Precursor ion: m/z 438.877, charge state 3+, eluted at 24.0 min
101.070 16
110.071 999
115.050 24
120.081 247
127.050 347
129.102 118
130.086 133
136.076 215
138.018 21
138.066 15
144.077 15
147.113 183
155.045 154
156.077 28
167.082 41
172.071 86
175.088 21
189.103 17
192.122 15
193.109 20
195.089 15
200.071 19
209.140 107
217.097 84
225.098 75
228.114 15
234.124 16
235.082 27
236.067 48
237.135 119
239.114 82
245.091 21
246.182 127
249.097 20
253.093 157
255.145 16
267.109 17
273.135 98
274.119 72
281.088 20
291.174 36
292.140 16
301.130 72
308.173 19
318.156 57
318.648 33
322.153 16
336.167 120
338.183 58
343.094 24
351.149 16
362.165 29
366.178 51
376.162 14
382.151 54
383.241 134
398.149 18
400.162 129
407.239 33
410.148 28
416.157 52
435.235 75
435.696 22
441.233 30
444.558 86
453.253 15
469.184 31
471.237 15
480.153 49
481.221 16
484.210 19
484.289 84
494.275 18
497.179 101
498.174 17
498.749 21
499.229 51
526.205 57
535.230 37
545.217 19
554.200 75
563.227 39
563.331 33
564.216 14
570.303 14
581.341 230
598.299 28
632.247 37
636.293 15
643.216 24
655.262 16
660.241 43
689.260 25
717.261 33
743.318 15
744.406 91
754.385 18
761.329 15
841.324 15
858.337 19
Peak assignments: [(110.07, "imm(H)"), (120.08, "imm(F)"), (129.10, "y1-18"), (130.09, "y1-17"), (136.08, "imm(Y)"), (144.08, "a2"), (147.11, "y1"), (155.05, "b2-17"), (172.07, "b2"), (192.12, "y3^2"), (209.14, "int HV-28"), (225.10, "int DH-28"), (237.14, "int HV"), (239.11, "int TH"), (246.18, "y2"), (253.09, "int DH"), (291.17, "y5^2"), (301.13, "b3-18"), (318.16, "int PTH-18"), (336.17, "int PTH"), (338.18, "int THV"), (383.24, "y3"), (400.16, "int FDH"), (416.16, "b4-18"), (435.24, "int PTHV"), (441.23, "y7^2"), (484.29, "y4"), (498.75, "y8^2"), (499.23, "int HYPT"), (535.23, "b9^2"), (554.20, "b5-17"), (563.23, "int FDHY"), (563.33, "y5-18"), (581.34, "y5"), (717.26, "b6-17"), (744.41, "y6")]
Proposed sequence: GNFDHYPTHVK (confidence 99%)
Explained intensity: 67% | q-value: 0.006 | Residues the ladder does not order: G1-N2

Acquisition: In terms of species, the sample is from Haloferax volcanii. Enzyme: trypsin. Setup: LTQ Orbitrap Velos, HCD.